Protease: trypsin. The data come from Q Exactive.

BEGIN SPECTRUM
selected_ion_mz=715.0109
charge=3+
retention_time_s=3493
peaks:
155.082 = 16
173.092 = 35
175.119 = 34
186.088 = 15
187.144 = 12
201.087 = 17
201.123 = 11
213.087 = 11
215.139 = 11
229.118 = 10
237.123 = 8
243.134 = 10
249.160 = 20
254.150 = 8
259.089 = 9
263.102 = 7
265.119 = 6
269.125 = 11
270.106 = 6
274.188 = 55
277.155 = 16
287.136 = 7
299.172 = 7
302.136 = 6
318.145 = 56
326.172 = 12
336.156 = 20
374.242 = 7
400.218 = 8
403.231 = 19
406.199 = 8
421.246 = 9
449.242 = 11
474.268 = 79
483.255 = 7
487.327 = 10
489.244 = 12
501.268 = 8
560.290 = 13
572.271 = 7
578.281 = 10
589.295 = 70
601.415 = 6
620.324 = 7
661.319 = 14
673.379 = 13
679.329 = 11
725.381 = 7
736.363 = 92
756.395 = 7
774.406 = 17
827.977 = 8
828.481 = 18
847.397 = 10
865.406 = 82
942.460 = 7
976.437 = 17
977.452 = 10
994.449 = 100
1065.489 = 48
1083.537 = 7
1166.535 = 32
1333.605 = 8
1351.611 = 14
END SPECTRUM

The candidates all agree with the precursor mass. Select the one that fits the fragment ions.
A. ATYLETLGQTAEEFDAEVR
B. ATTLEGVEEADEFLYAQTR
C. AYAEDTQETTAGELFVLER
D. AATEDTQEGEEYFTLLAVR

(A)
Matches (b and y ions) = 16 for A, 2 for B, 1 for C and 2 for D.

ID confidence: 99%
Interpreted peaks:
  155.082 b2-H2O
  173.092 b2
  175.119 y1
  186.088 internal GQ
  187.144 internal TL-CO
  201.087 internal AE
  201.123 internal EV-CO
  215.139 internal TL
  229.118 internal EV
  237.123 internal TY-CO
  243.134 internal LE
  249.160 internal YL-CO
  263.102 internal FD
  265.119 internal TY
  269.125 internal GQT-H2O
  274.188 y2
  277.155 internal YL
  287.136 internal GQT
  299.172 internal LGQ
  302.136 internal TAE
  318.145 b3-H2O
  336.156 b3
  400.218 internal TLGQ
  403.231 y3
  406.199 internal YLE
  421.246 a4
  449.242 b4
  474.268 y4
  572.271 y5-NH3
  578.281 b5
  589.295 y5
  661.319 b6-H2O
  679.329 b6
  736.363 y6
  774.406 b7-H2O
  847.397 y7-H2O
  865.406 y7
  976.437 y8-H2O
  977.452 y17-NH3^2+
  994.449 y8
  1065.489 y9
  1166.535 y10
  1333.605 y12-H2O
  1351.611 y12